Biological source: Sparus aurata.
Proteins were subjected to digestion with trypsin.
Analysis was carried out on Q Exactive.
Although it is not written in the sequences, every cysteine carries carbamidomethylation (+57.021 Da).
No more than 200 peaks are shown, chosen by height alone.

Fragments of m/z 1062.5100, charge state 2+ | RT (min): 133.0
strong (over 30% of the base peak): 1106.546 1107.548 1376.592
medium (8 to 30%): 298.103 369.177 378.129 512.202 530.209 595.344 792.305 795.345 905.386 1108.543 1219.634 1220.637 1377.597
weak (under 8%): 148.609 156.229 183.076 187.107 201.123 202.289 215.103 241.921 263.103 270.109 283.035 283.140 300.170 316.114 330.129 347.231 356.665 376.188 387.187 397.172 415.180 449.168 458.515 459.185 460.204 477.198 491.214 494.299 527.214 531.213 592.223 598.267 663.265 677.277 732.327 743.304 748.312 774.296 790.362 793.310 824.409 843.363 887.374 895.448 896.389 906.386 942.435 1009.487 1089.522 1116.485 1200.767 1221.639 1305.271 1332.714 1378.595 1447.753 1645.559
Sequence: EADVDFDIIPNANDTFTVK
Reliability: confident, 99%
PTMs: none; Formula: C94H142N22O34; Calculated mass: 2123.0059 Da; Mass error: -0.2 ppm; Cleavages seen: 13 of 18; Source protein: Filamin B (FLNB, A0A671XTP3); Precursor neutral mass: 2123.005 Da; Residues the ladder does not order: E1-D3, N13-D14, T17-K19
Marked peaks: b2-H2O (183.076), internal-DV-CO (187.107), internal-TV (201.123), internal-DV (215.103), internal-DF (263.103), internal-PNA (283.140), b3-H2O (298.103), b3 (316.114), internal-DVD (330.129), y3 (347.231), internal-FDI (376.188), internal-DFD (378.129), a4 (387.187), b4-H2O (397.172), b4 (415.180), internal-DVDF (477.198), internal-DFDI (491.214), y4 (494.299), b5-H2O (512.202), b5 (530.209), b5 isotope (531.213), y5 (595.344), b6 (677.277), b7-H2O (774.296), b7 (792.305), b7 isotope (793.310), y7 (824.409), b8-H2O (887.374), y8 (895.448), b8 (905.386), b8 isotope (906.386), y9 (1009.487), y10-NH3 (1089.522), y10 (1106.546), y10 isotope (1107.548), y10 2nd isotope (1108.543), y11 (1219.634), y11 isotope (1220.637), y11 2nd isotope (1221.639), y12 (1332.714), y13 (1447.753)